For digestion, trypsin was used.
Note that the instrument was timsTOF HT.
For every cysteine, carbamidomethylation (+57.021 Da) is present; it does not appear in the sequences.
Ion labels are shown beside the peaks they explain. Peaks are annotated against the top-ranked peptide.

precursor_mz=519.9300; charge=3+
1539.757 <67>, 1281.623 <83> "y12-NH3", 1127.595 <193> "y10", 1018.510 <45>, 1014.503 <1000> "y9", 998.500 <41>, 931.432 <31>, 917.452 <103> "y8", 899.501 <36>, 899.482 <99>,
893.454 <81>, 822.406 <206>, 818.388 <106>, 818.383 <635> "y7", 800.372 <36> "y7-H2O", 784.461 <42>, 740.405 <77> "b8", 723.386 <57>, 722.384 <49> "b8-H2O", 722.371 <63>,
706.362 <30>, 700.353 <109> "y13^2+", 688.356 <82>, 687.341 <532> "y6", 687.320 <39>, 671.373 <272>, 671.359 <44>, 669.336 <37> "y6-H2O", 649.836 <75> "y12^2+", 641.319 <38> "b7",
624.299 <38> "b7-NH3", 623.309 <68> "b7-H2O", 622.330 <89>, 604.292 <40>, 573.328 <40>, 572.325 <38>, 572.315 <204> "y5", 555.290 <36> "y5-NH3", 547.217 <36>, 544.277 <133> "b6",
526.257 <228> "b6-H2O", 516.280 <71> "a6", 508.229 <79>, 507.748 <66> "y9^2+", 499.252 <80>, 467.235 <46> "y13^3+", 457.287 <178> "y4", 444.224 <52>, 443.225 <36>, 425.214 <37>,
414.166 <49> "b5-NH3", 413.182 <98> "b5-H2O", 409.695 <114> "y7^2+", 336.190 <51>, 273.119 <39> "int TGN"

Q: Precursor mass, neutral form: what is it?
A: Computed: 1556.768 Da. Method: (m/z − 1.00728) × 3.

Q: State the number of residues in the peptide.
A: Residues: 15.

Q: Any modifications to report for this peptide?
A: Yes - deamidation on N10.

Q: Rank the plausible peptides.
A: TGTGNLPVMN[Deamidated]DGKPR, 99%